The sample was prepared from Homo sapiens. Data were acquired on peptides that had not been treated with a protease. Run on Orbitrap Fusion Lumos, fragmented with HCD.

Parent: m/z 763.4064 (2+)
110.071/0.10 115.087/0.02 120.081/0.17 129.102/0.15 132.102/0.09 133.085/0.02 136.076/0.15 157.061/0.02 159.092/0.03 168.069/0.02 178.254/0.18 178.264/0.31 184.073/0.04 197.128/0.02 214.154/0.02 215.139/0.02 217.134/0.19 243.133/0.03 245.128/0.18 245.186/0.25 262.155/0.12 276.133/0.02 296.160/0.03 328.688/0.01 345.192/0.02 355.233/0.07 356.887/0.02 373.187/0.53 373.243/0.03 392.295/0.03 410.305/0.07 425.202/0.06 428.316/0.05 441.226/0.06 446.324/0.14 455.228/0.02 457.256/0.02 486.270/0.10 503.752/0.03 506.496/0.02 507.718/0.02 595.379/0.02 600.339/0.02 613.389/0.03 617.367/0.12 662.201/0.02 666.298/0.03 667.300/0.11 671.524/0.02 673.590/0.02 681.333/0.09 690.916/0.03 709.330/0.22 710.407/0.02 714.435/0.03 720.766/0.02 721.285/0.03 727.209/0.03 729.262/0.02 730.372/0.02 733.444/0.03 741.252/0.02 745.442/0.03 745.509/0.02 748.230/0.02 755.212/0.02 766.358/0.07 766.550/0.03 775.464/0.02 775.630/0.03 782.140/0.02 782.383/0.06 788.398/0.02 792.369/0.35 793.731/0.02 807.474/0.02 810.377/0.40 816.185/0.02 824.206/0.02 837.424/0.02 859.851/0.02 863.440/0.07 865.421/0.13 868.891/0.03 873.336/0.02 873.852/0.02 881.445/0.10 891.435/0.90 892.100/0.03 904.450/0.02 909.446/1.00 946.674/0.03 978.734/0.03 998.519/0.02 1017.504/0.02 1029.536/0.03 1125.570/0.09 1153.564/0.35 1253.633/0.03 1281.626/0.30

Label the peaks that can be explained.
b(8) (909.45), b(8)-18 (891.44), int PFQ (373.19), b(7) (810.38), b(10) (1153.56), b(7)-18 (792.37), b(11) (1281.63), y(2) (245.19), b(6) (709.33), int PF-28 (217.13), int PF (245.13), imm. F (120.08), y(5) (617.37), a(8) (881.45), int PFQL (486.27), imm. H (110.07), a(10) (1125.57), a(6) (681.33), y(1) (132.10), y(3)-18 (355.23), a(7) (782.38), b(4) (425.20), y(3) (373.24), int LE (243.13), a(11) (1253.63), b(9)^2 (503.75), b(3) (296.16), int LE-28 (215.14), y(5)-17 (600.34), int VP (197.13), int FQ (276.13), b(8)^2 (455.23)

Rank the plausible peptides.
(pyro)-QALEFHTVPFQLL [0.99]